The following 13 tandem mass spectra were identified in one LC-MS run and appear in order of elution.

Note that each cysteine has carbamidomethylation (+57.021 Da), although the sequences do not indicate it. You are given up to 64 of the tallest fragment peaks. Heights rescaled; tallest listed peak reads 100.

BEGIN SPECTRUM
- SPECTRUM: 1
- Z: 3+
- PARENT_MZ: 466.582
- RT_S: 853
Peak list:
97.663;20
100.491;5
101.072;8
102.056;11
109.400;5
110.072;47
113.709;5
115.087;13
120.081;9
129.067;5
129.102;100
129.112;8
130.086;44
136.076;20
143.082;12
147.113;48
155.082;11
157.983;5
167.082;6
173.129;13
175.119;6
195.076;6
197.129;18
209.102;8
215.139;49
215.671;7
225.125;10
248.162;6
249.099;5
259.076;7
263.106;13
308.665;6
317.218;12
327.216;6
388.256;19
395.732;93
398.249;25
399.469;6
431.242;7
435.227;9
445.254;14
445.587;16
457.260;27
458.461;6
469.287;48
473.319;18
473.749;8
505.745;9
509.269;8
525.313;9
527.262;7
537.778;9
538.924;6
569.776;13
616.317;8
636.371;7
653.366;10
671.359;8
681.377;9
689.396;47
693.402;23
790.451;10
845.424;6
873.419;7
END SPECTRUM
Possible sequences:
  RVAAAM[Oxidation]EQHAGLK [99%]
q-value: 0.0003 | Order not shown by the fragments: R1-A3
Peak labels: Imm-Q 101.072, Imm-E 102.056, Imm-H 110.072, y1-H2O 129.102, a1 129.112, y1-NH3 130.086, y1 147.113, b6++ 308.665, y3 317.218, b3 327.216, y4 388.256, b4 398.249, b5 469.287, b9++ 505.745, y5 525.313, y10-H2O++ 527.262, b11++ 569.776, b6 616.317, y6 653.366, a8 845.424, b8 873.419

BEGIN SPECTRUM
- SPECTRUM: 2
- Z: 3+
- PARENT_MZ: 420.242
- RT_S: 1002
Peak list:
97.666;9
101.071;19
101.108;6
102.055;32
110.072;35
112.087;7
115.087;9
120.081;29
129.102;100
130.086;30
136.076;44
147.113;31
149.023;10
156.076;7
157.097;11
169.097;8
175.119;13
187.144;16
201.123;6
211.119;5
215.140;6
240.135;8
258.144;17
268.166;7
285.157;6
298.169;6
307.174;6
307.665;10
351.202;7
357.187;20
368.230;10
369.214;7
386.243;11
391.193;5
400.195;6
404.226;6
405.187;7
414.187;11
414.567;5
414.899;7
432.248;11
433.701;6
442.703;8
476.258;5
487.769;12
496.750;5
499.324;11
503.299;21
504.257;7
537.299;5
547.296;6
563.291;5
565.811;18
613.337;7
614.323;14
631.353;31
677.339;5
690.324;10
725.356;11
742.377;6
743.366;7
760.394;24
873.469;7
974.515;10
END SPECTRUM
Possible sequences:
  KGVTLEQAREK [98%]
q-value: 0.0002 | Order not shown by the fragments: R9-E10
Peak labels: Imm-Q 101.071, a1 101.108, Imm-E 102.055, Imm-R-NH3 112.087, y1-H2O 129.102, y1-NH3 130.086, y1 147.113, b2-NH3 169.097, y2-H2O 258.144, b3-NH3 268.166, y5-H2O++ 307.174, y5-NH3++ 307.665, int ARE 357.187, b4-H2O 368.230, b4-NH3 369.214, b4 386.243, precursor-NH3+++ 414.567, precursor-NH3+++ isotope 414.899, y3 432.248, y8++ 487.769, b5 499.324, y4 503.299, y9++ 537.299, y10++ 565.811, y5-H2O 613.337, y5-NH3 614.323, y5 631.353, y6-H2O 742.377, y6-NH3 743.366, y6 760.394, y7 873.469, y8 974.515

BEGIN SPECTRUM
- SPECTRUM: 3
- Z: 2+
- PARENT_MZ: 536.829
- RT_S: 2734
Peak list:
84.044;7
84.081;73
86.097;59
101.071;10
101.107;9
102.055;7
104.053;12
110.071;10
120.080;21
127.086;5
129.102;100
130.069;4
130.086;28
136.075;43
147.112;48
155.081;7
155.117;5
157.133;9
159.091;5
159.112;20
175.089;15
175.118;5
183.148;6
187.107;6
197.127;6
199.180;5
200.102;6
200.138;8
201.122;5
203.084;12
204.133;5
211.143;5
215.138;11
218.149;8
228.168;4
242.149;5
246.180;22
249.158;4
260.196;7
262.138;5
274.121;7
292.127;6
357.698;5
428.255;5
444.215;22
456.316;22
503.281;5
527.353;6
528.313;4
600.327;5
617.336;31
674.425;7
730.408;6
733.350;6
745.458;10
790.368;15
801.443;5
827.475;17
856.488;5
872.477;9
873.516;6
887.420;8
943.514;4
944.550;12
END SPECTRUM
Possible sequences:
  KAQAFAPIVK [99%]
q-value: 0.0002 | Order not shown by the fragments: none
Peak labels: Imm-Q-NH3 84.044, Imm-K-NH3 84.081, Imm-L/I 86.097, Imm-Q 101.071, a1 101.107, Imm-F 120.080, y1-H2O 129.102, y1-NH3 130.086, y1 147.112, b2 200.138, y2-H2O 228.168, y2 246.180, b7++ 357.698, y4 456.316, y5 527.353, precursor-NH3++ 528.313, b6 617.336, y6 674.425, y7 745.458, b8 827.475, y8-NH3 856.488, y8 873.516, y9 944.550

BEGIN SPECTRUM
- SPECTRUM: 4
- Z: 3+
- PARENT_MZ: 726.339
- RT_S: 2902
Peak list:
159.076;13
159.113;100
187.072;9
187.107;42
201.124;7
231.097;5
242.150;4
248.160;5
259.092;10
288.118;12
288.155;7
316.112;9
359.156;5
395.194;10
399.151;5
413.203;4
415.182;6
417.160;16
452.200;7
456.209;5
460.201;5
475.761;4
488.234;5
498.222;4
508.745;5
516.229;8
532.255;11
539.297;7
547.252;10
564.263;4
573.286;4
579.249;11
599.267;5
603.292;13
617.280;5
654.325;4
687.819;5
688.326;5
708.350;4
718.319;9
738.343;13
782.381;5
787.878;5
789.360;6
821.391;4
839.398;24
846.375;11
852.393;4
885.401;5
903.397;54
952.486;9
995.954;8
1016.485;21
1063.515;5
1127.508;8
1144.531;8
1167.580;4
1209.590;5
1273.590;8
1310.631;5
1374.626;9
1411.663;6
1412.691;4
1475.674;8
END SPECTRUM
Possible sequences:
  SVTGEEVTTEQLGGADAHM[Oxidation]TK [99%]
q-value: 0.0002 | Order not shown by the fragments: S1-V2, G4-E5, T20-K21
Peak labels: int TG 159.076, a2 159.113, int GE 187.072, b2 187.107, int VT 201.124, int TE 231.097, int QL 242.150, y2 248.160, int EE 259.092, int TGE 288.118, b3 288.155, int GEE 316.112, int TEQ 359.156, y3 395.194, y8-NH3++ 415.182, int TGEE 417.160, y9++ 452.200, b5-H2O 456.209, int TTEQ 460.201, y10++ 508.745, y4 532.255, y5-CH4SO 539.297, y11-NH3++ 564.263, y5 603.292, y6-CH4SO 654.325, y13++ 687.819, y13++ isotope 688.326, y6 718.319, y14++ 738.343, y8-CH4SO 782.381, y15++ 787.878, y7 789.360, y9-CH4SO 839.398, y8 846.375, y16++ 852.393, y9 903.397, y10-CH4SO 952.486, y19++ 995.954, y10 1016.485, y11-NH3 1127.508, y11 1144.531, y12-CH4SO 1209.590, y12 1273.590, y13-CH4SO 1310.631, y13 1374.626, y14 1475.674

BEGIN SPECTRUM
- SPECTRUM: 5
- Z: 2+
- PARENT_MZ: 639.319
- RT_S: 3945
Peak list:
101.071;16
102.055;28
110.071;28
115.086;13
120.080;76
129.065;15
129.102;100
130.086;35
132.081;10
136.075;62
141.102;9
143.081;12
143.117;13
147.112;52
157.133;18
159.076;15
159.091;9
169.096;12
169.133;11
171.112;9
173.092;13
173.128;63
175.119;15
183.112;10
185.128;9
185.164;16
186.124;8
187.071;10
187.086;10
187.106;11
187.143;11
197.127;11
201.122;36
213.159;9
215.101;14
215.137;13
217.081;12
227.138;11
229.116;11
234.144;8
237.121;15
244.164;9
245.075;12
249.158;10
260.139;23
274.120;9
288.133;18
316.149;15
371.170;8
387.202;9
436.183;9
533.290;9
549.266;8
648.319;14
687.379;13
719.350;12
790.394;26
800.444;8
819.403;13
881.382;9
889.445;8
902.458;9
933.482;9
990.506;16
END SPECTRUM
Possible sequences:
  TWTVAADDLASK [99%]
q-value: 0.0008 | Order not shown by the fragments: T1-W2, T3-V4, D8-A10
Peak labels: y1-H2O 129.102, y1-NH3 130.086, y1 147.112, Imm-W 159.091, y2 234.144, a2 260.139, b2 288.133, y6-NH3++ 316.149, b3-H2O 371.170, int WTV 387.202, y5 533.290, y6 648.319, y7 719.350, y8 790.394, y10 990.506

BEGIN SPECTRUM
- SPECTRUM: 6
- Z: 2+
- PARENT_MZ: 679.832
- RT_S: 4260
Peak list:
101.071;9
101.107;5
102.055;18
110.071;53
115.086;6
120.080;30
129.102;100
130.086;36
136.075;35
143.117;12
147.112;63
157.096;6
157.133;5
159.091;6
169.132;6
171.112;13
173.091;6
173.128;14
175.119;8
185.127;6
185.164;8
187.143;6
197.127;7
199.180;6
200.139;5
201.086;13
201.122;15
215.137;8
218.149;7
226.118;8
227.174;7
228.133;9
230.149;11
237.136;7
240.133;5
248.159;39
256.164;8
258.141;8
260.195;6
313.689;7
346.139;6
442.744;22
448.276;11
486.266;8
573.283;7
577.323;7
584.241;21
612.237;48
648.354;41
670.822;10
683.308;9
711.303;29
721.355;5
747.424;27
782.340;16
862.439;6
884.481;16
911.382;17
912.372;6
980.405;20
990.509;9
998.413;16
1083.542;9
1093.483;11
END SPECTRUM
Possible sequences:
  [Gln->pyro-Glu]-QYAEHVAESLTK [99%]
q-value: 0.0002 | Order not shown by the fragments: Q1-A3
Peak labels: Imm-Q 101.071, Imm-K 101.107, Imm-E 102.055, Imm-H 110.071, y1-H2O 129.102, y1-NH3 130.086, Imm-Y 136.075, int VA-CO 143.117, y1 147.112, int VA 171.112, int AE-CO 173.091, int SL-CO 173.128, int LT-CO 187.143, int LT-H2O 197.127, int AE 201.086, int SL 201.122, int LT 215.137, y2-H2O 230.149, int HV 237.136, y2 248.159, b3 346.139, y8++ 442.744, y4 448.276, y5 577.323, a5 584.241, b5 612.237, y6 648.354, precursor-H2O++ 670.822, a6 683.308, b6 711.303, y7 747.424, b7 782.340, y8 884.481, b8 911.382, b9-H2O 980.405, b9 998.413, b10-H2O 1093.483

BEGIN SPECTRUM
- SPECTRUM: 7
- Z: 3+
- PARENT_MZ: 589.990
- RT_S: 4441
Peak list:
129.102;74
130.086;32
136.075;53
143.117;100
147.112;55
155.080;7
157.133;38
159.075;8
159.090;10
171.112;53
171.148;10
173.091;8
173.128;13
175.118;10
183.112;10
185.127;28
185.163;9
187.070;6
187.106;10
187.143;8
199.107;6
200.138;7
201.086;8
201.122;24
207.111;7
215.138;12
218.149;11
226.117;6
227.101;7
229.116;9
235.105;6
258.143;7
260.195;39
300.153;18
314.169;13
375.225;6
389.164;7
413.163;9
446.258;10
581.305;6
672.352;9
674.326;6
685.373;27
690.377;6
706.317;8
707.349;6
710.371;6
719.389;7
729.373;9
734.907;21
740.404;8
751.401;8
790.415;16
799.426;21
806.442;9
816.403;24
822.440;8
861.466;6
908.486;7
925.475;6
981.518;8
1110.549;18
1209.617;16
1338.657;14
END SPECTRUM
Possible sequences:
  GLEVGQRIVSGPEADIK [99%]
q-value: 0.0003 | Order not shown by the fragments: G1-L2, G5-R7, I8-V9, P12-E13
Peak labels: y1-H2O 129.102, y1-NH3 130.086, a2 143.117, y1 147.112, int GP 155.080, int AD-CO 159.075, b2 171.112, int EA-CO 173.091, int AD 187.070, int VS 187.106, int PE-CO 199.107, int EA 201.086, int EV-CO 201.122, int PE 227.101, int EV 229.116, y2 260.195, b3 300.153, y3 375.225, int PEAD 413.163, y4 446.258, y6 672.352, y13++ 685.373, y7 729.373, y14++ 734.907, b7 740.404, y15-H2O++ 790.415, y15++ 799.426, y8 816.403

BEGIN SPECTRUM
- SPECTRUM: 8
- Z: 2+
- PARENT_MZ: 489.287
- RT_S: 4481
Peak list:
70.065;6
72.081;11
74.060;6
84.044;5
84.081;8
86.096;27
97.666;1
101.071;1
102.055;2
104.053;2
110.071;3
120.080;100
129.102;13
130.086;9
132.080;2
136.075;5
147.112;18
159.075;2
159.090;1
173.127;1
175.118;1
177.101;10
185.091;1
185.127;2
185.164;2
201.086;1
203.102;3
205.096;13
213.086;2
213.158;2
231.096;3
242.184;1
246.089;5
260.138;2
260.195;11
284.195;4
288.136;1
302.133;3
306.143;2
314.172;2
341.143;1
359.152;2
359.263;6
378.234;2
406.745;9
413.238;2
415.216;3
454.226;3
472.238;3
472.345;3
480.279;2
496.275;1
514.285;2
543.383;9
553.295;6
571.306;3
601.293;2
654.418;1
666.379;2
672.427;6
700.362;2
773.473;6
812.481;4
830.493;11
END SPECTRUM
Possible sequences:
  FGTEALVIK [99%]
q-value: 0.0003 | Order not shown by the fragments: none
Peak labels: Imm-V 72.081, Imm-T 74.060, Imm-E-H2O 84.044, Imm-K-NH3 84.081, Imm-L/I 86.096, Imm-E 102.055, Imm-F 120.080, y1-H2O 129.102, y1-NH3 130.086, y1 147.112, int GT 159.075, a2 177.101, int AL 185.127, int LV-CO 185.164, int EA 201.086, int TE-CO 203.102, b2 205.096, int TE-H2O 213.086, int LV 213.158, int TE 231.096, y2-H2O 242.184, y2 260.195, int ALV 284.195, b3-H2O 288.136, int TEA 302.133, b3 306.143, int EAL 314.172, int GTEA 359.152, y3 359.263, y7-H2O++ 378.234, y8-H2O++ 406.745, int EALV 413.238, int TEAL 415.216, y4 472.345, precursor-H2O++ 480.279, y5 543.383, b6-H2O 601.293, y6-H2O 654.418, y6 672.427, b7-H2O 700.362, y7 773.473, y8-H2O 812.481, y8 830.493

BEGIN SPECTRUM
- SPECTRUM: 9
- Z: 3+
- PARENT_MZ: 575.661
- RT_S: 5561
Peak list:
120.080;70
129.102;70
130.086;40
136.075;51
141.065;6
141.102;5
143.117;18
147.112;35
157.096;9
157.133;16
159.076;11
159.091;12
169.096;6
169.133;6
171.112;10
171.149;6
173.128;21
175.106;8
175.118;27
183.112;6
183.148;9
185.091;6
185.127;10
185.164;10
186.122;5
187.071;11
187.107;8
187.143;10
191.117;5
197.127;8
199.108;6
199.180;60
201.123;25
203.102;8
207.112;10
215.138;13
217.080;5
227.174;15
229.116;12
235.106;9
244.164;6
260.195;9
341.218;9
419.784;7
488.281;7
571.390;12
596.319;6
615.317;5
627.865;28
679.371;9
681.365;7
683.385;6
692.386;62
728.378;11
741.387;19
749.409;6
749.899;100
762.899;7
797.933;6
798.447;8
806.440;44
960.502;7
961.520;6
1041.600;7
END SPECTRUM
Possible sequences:
  ILDEGRAGENVGLLLR [90%]
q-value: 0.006 | Order not shown by the fragments: G5-R6, A7-V11, G12-L15
Peak labels: y1 175.118, a2 199.180, b2 227.174, y5 571.390, y12++ 627.865, y13-H2O++ 683.385, y13++ 692.386, y14-NH3++ 741.387, y14++ 749.899, y15-NH3++ 797.933, y15++ 806.440, y10 1041.600

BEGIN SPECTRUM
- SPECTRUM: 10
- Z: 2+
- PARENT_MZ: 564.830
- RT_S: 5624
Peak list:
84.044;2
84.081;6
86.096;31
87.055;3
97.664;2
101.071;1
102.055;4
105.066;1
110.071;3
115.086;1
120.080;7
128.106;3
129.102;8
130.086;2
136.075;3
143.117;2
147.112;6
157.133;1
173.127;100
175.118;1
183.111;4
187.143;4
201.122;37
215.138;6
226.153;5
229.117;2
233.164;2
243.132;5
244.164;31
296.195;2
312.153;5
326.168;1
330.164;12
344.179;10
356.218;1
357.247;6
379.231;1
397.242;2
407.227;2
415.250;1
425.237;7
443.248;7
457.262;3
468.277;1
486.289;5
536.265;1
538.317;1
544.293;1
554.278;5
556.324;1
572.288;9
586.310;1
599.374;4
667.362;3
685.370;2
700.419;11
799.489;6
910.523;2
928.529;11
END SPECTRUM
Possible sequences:
  SIEVTIEIPK [99%]
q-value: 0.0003 | Order not shown by the fragments: S1-I2
Peak labels: Imm-E-H2O 84.044, Imm-K-NH3 84.081, Imm-L/I 86.096, Imm-E 102.055, y1-H2O 129.102, y1-NH3 130.086, y1 147.112, a2 173.127, b2-H2O 183.111, int TI-CO 187.143, b2 201.122, int TI 215.138, y2-H2O 226.153, int EV 229.117, int IE 243.132, y2 244.164, b3-H2O 312.153, int TIE-H2O 326.168, b3 330.164, int TIE 344.179, int IEI 356.218, y3 357.247, int IEVT 443.248, int TIEI 457.262, y4-H2O 468.277, y4 486.289, y5 599.374, y6 700.419, y7 799.489, y8-H2O 910.523, y8 928.529

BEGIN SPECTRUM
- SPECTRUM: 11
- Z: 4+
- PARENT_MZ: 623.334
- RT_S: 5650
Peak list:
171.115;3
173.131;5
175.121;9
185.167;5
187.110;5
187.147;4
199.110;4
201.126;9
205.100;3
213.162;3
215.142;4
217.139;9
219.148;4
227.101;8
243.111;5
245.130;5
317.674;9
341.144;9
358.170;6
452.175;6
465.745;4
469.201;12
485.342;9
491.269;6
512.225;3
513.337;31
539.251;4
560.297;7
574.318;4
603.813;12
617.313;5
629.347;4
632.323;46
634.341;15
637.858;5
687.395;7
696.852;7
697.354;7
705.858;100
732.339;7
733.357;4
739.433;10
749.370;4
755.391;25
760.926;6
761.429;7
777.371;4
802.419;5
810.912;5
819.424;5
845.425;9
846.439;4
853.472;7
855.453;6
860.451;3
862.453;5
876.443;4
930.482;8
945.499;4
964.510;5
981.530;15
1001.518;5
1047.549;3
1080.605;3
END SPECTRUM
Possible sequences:
  KITGLPENQVFGSGTVLDTARMR [99%]
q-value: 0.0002 | Order not shown by the fragments: K1-L5, P6-E7, G14-V16, T19-R23
Peak labels: int PE 227.101, y5++ 317.674, int PEN 341.144, int PENQ 469.201, a5 485.342, b9++ 491.269, b5 513.337, y10++ 560.297, y11++ 603.813, y5-NH3 617.313, y12++ 632.323, y5 634.341, y13-H2O++ 696.852, y13-H2O++ isotope 697.354, y13++ 705.858, y6-NH3 732.339, b7 739.433, y6 749.370, y14++ 755.391, y15-NH3++ 810.912, y15++ 819.424, y7-NH3 845.425, b8 853.472, y7 862.453, y16++ 876.443, b9-NH3 964.510, b9 981.530, b10 1080.605

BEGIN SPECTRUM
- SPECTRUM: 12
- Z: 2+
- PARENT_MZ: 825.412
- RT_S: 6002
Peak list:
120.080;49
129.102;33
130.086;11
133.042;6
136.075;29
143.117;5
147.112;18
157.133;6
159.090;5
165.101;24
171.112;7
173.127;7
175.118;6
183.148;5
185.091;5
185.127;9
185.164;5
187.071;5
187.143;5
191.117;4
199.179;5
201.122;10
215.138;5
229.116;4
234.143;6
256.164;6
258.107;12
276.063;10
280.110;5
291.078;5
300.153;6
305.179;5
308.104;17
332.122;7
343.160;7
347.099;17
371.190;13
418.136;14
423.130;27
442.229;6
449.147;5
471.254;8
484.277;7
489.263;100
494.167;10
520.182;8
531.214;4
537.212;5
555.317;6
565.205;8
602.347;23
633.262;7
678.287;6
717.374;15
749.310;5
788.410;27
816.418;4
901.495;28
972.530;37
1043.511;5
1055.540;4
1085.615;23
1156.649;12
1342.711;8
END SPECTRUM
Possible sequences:
  FCDAALALADIPSASK [99%]
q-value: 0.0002 | Order not shown by the fragments: F1-C2, P12-S13
Peak labels: Imm-F 120.080, y1-H2O 129.102, y1-NH3 130.086, Imm-C(cam) 133.042, y1 147.112, int AL-CO 157.133, int PS 185.091, int AL 185.127, int DA 187.071, int DI-CO 201.122, int DI 229.116, y2 234.143, int AAL 256.164, int DAA 258.107, int CD 276.063, a2 280.110, int LAD 300.153, y3 305.179, b2 308.104, int PSAS 343.160, int CDA 347.099, int DAAL 371.190, int CDAA 418.136, b3 423.130, y5-H2O 471.254, y5 489.263, b4 494.167, a5 537.212, b5 565.205, y6 602.347, b6 678.287, y7 717.374, y8 788.410, y9 901.495, y10 972.530, y11 1085.615, y12 1156.649, y14 1342.711

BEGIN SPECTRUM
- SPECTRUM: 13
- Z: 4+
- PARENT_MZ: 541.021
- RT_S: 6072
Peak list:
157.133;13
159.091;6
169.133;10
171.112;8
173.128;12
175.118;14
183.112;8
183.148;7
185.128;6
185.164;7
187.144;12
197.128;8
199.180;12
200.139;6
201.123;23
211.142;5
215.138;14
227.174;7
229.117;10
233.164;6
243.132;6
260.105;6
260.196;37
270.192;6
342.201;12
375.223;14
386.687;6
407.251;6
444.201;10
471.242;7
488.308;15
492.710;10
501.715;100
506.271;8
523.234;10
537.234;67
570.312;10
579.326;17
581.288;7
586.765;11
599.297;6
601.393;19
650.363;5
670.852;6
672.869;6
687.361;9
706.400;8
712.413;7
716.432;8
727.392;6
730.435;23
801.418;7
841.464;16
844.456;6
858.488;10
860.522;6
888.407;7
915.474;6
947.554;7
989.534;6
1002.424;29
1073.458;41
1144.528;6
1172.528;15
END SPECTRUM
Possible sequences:
  LRHYSDDDAVMQELLDIK [99%]
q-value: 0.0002 | Order not shown by the fragments: L1-R2, S5-D6, I17-K18
Peak labels: int AV 171.112, int LL-CO 199.180, int LD-CO 201.123, int EL-CO 215.138, int LL 227.174, int LD 229.117, int EL 243.132, int MQ 260.105, y2 260.196, b2 270.192, int LLD 342.201, y3 375.223, b6++ 386.687, b3 407.251, b7++ 444.201, int ELLD 471.242, y4 488.308, b8-H2O++ 492.710, b8++ 501.715, b9++ 537.234, b4 570.312, b10++ 586.765, y5 601.393, y6-H2O 712.413, y6 730.435, y7-NH3 841.464, y7 858.488, y8 989.534, b8 1002.424, b9 1073.458, a10 1144.528, b10 1172.528

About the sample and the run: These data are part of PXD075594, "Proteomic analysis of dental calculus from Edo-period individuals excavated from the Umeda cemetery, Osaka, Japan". Sample conditions: organism: Homo sapiens; material: dental calculus (archaeological). The protease used was trypsin. Acquired on Q Exactive Plus with HCD.